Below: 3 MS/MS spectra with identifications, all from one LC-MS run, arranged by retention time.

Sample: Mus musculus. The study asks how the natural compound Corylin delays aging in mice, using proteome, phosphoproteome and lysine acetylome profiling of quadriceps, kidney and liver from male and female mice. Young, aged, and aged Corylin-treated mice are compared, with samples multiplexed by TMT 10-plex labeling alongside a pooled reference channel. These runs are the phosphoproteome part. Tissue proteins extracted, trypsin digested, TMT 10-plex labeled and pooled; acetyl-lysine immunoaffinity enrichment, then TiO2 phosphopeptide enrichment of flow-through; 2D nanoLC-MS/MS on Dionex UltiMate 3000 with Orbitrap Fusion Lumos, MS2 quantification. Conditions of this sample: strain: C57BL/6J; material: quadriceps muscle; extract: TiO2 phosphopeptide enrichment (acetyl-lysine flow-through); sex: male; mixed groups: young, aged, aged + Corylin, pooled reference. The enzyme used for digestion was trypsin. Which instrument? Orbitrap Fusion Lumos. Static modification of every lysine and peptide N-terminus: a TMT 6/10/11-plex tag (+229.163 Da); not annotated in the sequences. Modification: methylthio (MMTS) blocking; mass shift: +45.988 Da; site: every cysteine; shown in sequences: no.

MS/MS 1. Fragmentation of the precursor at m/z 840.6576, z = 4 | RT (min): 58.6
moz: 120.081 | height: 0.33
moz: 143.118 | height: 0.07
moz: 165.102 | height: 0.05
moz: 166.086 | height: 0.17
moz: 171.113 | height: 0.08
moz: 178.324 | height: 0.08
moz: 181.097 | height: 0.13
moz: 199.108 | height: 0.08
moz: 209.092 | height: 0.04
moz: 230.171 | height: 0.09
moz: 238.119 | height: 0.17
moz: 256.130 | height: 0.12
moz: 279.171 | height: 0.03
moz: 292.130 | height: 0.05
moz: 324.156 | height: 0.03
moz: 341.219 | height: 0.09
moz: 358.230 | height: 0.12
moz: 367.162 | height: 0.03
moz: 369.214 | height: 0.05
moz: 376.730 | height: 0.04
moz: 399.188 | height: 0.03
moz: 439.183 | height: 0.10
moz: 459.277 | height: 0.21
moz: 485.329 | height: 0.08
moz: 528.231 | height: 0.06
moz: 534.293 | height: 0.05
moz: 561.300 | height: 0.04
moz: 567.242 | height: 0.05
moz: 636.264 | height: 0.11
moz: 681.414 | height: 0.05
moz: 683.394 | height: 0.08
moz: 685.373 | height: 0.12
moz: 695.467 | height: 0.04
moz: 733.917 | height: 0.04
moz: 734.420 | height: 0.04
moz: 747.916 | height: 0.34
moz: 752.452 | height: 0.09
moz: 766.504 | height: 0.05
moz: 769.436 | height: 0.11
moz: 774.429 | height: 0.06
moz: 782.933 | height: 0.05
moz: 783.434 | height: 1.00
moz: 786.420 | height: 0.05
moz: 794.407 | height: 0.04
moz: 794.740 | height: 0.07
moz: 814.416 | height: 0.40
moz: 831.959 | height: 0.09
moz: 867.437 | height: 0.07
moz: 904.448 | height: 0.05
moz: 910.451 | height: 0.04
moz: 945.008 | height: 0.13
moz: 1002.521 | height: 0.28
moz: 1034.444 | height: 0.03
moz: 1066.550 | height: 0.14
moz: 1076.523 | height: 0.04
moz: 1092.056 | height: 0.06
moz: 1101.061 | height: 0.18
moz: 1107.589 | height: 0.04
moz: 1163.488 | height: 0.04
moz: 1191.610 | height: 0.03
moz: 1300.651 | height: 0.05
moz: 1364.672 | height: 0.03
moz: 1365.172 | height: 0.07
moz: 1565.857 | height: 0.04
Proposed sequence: QTPEEPPKEAPPEDQS(+79.97)PTAEEPTGIF
ID confidence: fairly confident, 95%
Explained intensity: 77%; From protein: Myosin-binding protein C, fast-type (Mybpc2, Q5XKE0); Precursor neutral mass: 3358.601 Da
Explained peaks:
moz: 120.081 | height: 0.33 | annotation: F immonium
moz: 143.118 | height: 0.07 | annotation: internal GI-CO
moz: 165.102 | height: 0.05 | annotation: unknown
moz: 166.086 | height: 0.17 | annotation: y(1)
moz: 171.113 | height: 0.08 | annotation: internal GI
moz: 178.324 | height: 0.08 | annotation: unknown
moz: 181.097 | height: 0.13 | annotation: internal TP-H2O
moz: 199.108 | height: 0.08 | annotation: internal TP
moz: 209.092 | height: 0.04 | annotation: unknown
moz: 230.171 | height: 0.09 | annotation: intact tag
moz: 238.119 | height: 0.17 | annotation: internal PTG-H2O
moz: 256.130 | height: 0.12 | annotation: internal PTG
moz: 279.171 | height: 0.03 | annotation: y(2)
moz: 292.130 | height: 0.05 | annotation: unknown
moz: 324.156 | height: 0.03 | annotation: internal EPP
moz: 341.219 | height: 0.09 | annotation: unknown
moz: 358.230 | height: 0.12 | annotation: b(1)
moz: 367.162 | height: 0.03 | annotation: unknown
moz: 369.214 | height: 0.05 | annotation: internal PTGI
moz: 376.730 | height: 0.04 | annotation: unknown
moz: 399.188 | height: 0.03 | annotation: internal PTAE
moz: 439.183 | height: 0.10 | annotation: internal PPED
moz: 459.277 | height: 0.21 | annotation: b(2)
moz: 485.329 | height: 0.08 | annotation: unknown
moz: 528.231 | height: 0.06 | annotation: internal PTAEE
moz: 534.293 | height: 0.05 | annotation: y(5)
moz: 561.300 | height: 0.04 | annotation: unknown
moz: 567.242 | height: 0.05 | annotation: internal PPEDQ
moz: 636.264 | height: 0.11 | annotation: unknown
moz: 681.414 | height: 0.05 | annotation: internal EPPK
moz: 683.394 | height: 0.08 | annotation: b(8)^2+
moz: 685.373 | height: 0.12 | annotation: b(4)
moz: 695.467 | height: 0.04 | annotation: unknown
moz: 733.917 | height: 0.04 | annotation: unknown
moz: 734.420 | height: 0.04 | annotation: unknown
moz: 747.916 | height: 0.34 | annotation: b(9)^2+
moz: 752.452 | height: 0.09 | annotation: internal PPKEA
moz: 766.504 | height: 0.05 | annotation: unknown
moz: 769.436 | height: 0.11 | annotation: unknown
moz: 774.429 | height: 0.06 | annotation: b(10)-H2O^2+
moz: 782.933 | height: 0.05 | annotation: unknown
moz: 783.434 | height: 1.00 | annotation: b(10)^2+
moz: 786.420 | height: 0.05 | annotation: a(5)
moz: 794.407 | height: 0.04 | annotation: unknown
moz: 794.740 | height: 0.07 | annotation: unknown
moz: 814.416 | height: 0.40 | annotation: b(5)
moz: 831.959 | height: 0.09 | annotation: b(11)^2+
moz: 867.437 | height: 0.07 | annotation: unknown
moz: 904.448 | height: 0.05 | annotation: unknown
moz: 910.451 | height: 0.04 | annotation: unknown
moz: 945.008 | height: 0.13 | annotation: b(13)^2+
moz: 1002.521 | height: 0.28 | annotation: b(14)^2+
moz: 1034.444 | height: 0.03 | annotation: unknown
moz: 1066.550 | height: 0.14 | annotation: b(15)^2+
moz: 1076.523 | height: 0.04 | annotation: unknown
moz: 1092.056 | height: 0.06 | annotation: unknown
moz: 1101.061 | height: 0.18 | annotation: b(16)-H3PO4^2+
moz: 1107.589 | height: 0.04 | annotation: unknown
moz: 1163.488 | height: 0.04 | annotation: unknown
moz: 1191.610 | height: 0.03 | annotation: unknown
moz: 1300.651 | height: 0.05 | annotation: unknown
moz: 1364.672 | height: 0.03 | annotation: b(21)-H3PO4^2+
moz: 1365.172 | height: 0.07 | annotation: b(21)-H3PO4^2+ M+1
moz: 1565.857 | height: 0.04 | annotation: b(10)

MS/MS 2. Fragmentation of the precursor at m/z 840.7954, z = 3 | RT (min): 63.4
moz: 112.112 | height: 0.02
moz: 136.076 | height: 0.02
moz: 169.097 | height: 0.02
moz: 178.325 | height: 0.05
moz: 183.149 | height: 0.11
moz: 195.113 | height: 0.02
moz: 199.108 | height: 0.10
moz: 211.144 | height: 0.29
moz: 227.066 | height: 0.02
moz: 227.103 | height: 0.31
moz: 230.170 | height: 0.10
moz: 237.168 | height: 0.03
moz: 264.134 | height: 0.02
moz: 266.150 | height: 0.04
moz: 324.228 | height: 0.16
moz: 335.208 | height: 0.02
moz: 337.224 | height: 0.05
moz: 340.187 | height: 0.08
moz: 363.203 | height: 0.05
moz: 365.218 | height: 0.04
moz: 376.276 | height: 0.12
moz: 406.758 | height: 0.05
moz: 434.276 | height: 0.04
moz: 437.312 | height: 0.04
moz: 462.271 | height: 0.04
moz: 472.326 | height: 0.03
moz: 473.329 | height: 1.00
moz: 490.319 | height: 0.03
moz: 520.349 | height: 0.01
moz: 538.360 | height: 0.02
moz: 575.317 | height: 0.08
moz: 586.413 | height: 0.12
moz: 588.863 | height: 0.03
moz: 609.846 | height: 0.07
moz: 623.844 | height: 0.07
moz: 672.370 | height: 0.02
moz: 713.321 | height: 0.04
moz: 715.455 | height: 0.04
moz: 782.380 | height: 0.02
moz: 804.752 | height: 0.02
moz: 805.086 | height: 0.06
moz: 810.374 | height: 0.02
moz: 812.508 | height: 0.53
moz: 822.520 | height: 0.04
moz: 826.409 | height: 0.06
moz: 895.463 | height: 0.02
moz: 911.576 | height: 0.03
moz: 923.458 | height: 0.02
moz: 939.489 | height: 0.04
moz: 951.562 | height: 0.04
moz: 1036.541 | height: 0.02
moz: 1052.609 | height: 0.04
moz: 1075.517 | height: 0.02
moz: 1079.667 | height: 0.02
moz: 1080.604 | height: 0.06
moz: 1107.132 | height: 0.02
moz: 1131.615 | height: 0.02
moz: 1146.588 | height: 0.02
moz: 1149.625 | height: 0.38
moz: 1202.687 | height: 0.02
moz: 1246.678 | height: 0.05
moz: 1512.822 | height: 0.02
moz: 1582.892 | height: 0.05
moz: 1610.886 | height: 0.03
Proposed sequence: EPKEAGALDS(+79.97)GIPELPK with an M+2 precursor
ID confidence: fairly confident, 90%
Explained intensity: 58%; From protein: Nestin (Nes, Q6P5H2); Precursor neutral mass: 2519.364 Da (M+2 peak)
Explained peaks:
moz: 112.112 | height: 0.02 | annotation: unknown
moz: 136.076 | height: 0.02 | annotation: unknown
moz: 169.097 | height: 0.02 | annotation: unknown
moz: 178.325 | height: 0.05 | annotation: unknown
moz: 183.149 | height: 0.11 | annotation: internal IP-CO
moz: 195.113 | height: 0.02 | annotation: unknown
moz: 199.108 | height: 0.10 | annotation: internal PE-CO
moz: 211.144 | height: 0.29 | annotation: internal IP
moz: 227.066 | height: 0.02 | annotation: unknown
moz: 227.103 | height: 0.31 | annotation: internal PE
moz: 230.170 | height: 0.10 | annotation: intact tag
moz: 237.168 | height: 0.03 | annotation: y(2)^2+
moz: 264.134 | height: 0.02 | annotation: unknown
moz: 266.150 | height: 0.04 | annotation: unknown
moz: 324.228 | height: 0.16 | annotation: unknown
moz: 335.208 | height: 0.02 | annotation: unknown
moz: 337.224 | height: 0.05 | annotation: unknown
moz: 340.187 | height: 0.08 | annotation: internal IPE
moz: 363.203 | height: 0.05 | annotation: unknown
moz: 365.218 | height: 0.04 | annotation: unknown
moz: 376.276 | height: 0.12 | annotation: y(1)
moz: 406.758 | height: 0.05 | annotation: y(5)^2+
moz: 434.276 | height: 0.04 | annotation: unknown
moz: 437.312 | height: 0.04 | annotation: unknown
moz: 462.271 | height: 0.04 | annotation: unknown
moz: 472.326 | height: 0.03 | annotation: unknown
moz: 473.329 | height: 1.00 | annotation: y(2)
moz: 490.319 | height: 0.03 | annotation: unknown
moz: 520.349 | height: 0.01 | annotation: unknown
moz: 538.360 | height: 0.02 | annotation: unknown
moz: 575.317 | height: 0.08 | annotation: unknown
moz: 586.413 | height: 0.12 | annotation: y(3)
moz: 588.863 | height: 0.03 | annotation: unknown
moz: 609.846 | height: 0.07 | annotation: unknown
moz: 623.844 | height: 0.07 | annotation: unknown
moz: 672.370 | height: 0.02 | annotation: unknown
moz: 713.321 | height: 0.04 | annotation: unknown
moz: 715.455 | height: 0.04 | annotation: y(4)
moz: 782.380 | height: 0.02 | annotation: unknown
moz: 804.752 | height: 0.02 | annotation: unknown
moz: 805.086 | height: 0.06 | annotation: unknown
moz: 810.374 | height: 0.02 | annotation: unknown
moz: 812.508 | height: 0.53 | annotation: y(5)
moz: 822.520 | height: 0.04 | annotation: unknown
moz: 826.409 | height: 0.06 | annotation: unknown
moz: 895.463 | height: 0.02 | annotation: unknown
moz: 911.576 | height: 0.03 | annotation: unknown
moz: 923.458 | height: 0.02 | annotation: unknown
moz: 939.489 | height: 0.04 | annotation: unknown
moz: 951.562 | height: 0.04 | annotation: unknown
moz: 1036.541 | height: 0.02 | annotation: unknown
moz: 1052.609 | height: 0.04 | annotation: b(6)-H2O
moz: 1075.517 | height: 0.02 | annotation: unknown
moz: 1079.667 | height: 0.02 | annotation: unknown
moz: 1080.604 | height: 0.06 | annotation: unknown
moz: 1107.132 | height: 0.02 | annotation: unknown
moz: 1131.615 | height: 0.02 | annotation: unknown
moz: 1146.588 | height: 0.02 | annotation: unknown
moz: 1149.625 | height: 0.38 | annotation: unknown
moz: 1202.687 | height: 0.02 | annotation: unknown
moz: 1246.678 | height: 0.05 | annotation: unknown
moz: 1512.822 | height: 0.02 | annotation: unknown
moz: 1582.892 | height: 0.05 | annotation: unknown
moz: 1610.886 | height: 0.03 | annotation: unknown

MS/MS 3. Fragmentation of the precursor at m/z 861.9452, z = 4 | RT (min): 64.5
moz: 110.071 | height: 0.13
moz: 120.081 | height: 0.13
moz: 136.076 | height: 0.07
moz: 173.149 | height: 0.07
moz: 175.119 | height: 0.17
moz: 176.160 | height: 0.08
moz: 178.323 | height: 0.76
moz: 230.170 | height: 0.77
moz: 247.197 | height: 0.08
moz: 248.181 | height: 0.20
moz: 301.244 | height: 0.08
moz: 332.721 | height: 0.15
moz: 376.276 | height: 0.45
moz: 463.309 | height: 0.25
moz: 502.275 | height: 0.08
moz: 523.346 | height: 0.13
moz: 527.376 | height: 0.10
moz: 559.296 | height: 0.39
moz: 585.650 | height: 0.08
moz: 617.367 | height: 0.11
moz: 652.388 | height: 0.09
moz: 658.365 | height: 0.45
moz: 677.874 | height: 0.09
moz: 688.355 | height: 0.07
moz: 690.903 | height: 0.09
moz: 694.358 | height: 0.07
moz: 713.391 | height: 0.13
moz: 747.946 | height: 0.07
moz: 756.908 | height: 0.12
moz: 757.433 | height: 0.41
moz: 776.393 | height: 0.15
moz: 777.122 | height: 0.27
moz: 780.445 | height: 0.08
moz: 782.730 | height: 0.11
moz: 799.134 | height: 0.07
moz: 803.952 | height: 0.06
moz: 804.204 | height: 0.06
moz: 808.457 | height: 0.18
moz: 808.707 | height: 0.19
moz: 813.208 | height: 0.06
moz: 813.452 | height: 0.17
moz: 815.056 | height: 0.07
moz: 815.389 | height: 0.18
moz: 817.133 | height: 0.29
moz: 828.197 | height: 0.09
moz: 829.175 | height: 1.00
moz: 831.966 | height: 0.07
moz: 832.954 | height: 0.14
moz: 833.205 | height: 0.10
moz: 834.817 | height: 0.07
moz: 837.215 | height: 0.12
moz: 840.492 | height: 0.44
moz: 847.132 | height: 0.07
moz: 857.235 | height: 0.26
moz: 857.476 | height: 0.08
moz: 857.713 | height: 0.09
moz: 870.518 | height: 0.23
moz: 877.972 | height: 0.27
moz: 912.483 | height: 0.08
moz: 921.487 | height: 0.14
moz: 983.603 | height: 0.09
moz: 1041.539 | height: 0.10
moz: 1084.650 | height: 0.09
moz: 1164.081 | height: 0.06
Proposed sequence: EHGESLDKASIESTSSY(+79.97)TLLVVGNVNR with an M+1 precursor
ID confidence: fairly confident, 90%
Explained intensity: 35%; From protein: Titin (Ttn, A2ASS6); Precursor neutral mass: 3443.752 Da (M+1 peak)
Explained peaks:
moz: 110.071 | height: 0.13 | annotation: H immonium
moz: 120.081 | height: 0.13 | annotation: unknown
moz: 136.076 | height: 0.07 | annotation: Y immonium
moz: 173.149 | height: 0.07 | annotation: unknown
moz: 175.119 | height: 0.17 | annotation: y(1)
moz: 176.160 | height: 0.08 | annotation: unknown
moz: 178.323 | height: 0.76 | annotation: unknown
moz: 230.170 | height: 0.77 | annotation: intact tag
moz: 247.197 | height: 0.08 | annotation: unknown
moz: 248.181 | height: 0.20 | annotation: unknown
moz: 301.244 | height: 0.08 | annotation: unknown
moz: 332.721 | height: 0.15 | annotation: unknown
moz: 376.276 | height: 0.45 | annotation: unknown
moz: 463.309 | height: 0.25 | annotation: unknown
moz: 502.275 | height: 0.08 | annotation: y(4)
moz: 523.346 | height: 0.13 | annotation: unknown
moz: 527.376 | height: 0.10 | annotation: unknown
moz: 559.296 | height: 0.39 | annotation: y(5)
moz: 585.650 | height: 0.08 | annotation: b(12)^3+
moz: 617.367 | height: 0.11 | annotation: unknown
moz: 652.388 | height: 0.09 | annotation: unknown
moz: 658.365 | height: 0.45 | annotation: y(6)
moz: 677.874 | height: 0.09 | annotation: b(8)^2+
moz: 688.355 | height: 0.07 | annotation: unknown
moz: 690.903 | height: 0.09 | annotation: unknown
moz: 694.358 | height: 0.07 | annotation: unknown
moz: 713.391 | height: 0.13 | annotation: b(9)^2+
moz: 747.946 | height: 0.07 | annotation: unknown
moz: 756.908 | height: 0.12 | annotation: b(10)^2+
moz: 757.433 | height: 0.41 | annotation: y(7)
moz: 776.393 | height: 0.15 | annotation: unknown
moz: 777.122 | height: 0.27 | annotation: unknown
moz: 780.445 | height: 0.08 | annotation: unknown
moz: 782.730 | height: 0.11 | annotation: unknown
moz: 799.134 | height: 0.07 | annotation: unknown
moz: 803.952 | height: 0.06 | annotation: unknown
moz: 804.204 | height: 0.06 | annotation: unknown
moz: 808.457 | height: 0.18 | annotation: unknown
moz: 808.707 | height: 0.19 | annotation: unknown
moz: 813.208 | height: 0.06 | annotation: unknown
moz: 813.452 | height: 0.17 | annotation: b(11)^2+
moz: 815.056 | height: 0.07 | annotation: unknown
moz: 815.389 | height: 0.18 | annotation: unknown
moz: 817.133 | height: 0.29 | annotation: unknown
moz: 828.197 | height: 0.09 | annotation: unknown
moz: 829.175 | height: 1.00 | annotation: unknown
moz: 831.966 | height: 0.07 | annotation: unknown
moz: 832.954 | height: 0.14 | annotation: unknown
moz: 833.205 | height: 0.10 | annotation: unknown
moz: 834.817 | height: 0.07 | annotation: unknown
moz: 837.215 | height: 0.12 | annotation: unknown
moz: 840.492 | height: 0.44 | annotation: unknown
moz: 847.132 | height: 0.07 | annotation: unknown
moz: 857.235 | height: 0.26 | annotation: unknown
moz: 857.476 | height: 0.08 | annotation: unknown
moz: 857.713 | height: 0.09 | annotation: unknown
moz: 870.518 | height: 0.23 | annotation: y(8)
moz: 877.972 | height: 0.27 | annotation: b(12)^2+
moz: 912.483 | height: 0.08 | annotation: b(13)-H2O^2+
moz: 921.487 | height: 0.14 | annotation: b(13)^2+
moz: 983.603 | height: 0.09 | annotation: y(9)
moz: 1041.539 | height: 0.10 | annotation: unknown
moz: 1084.650 | height: 0.09 | annotation: y(10)
moz: 1164.081 | height: 0.06 | annotation: unknown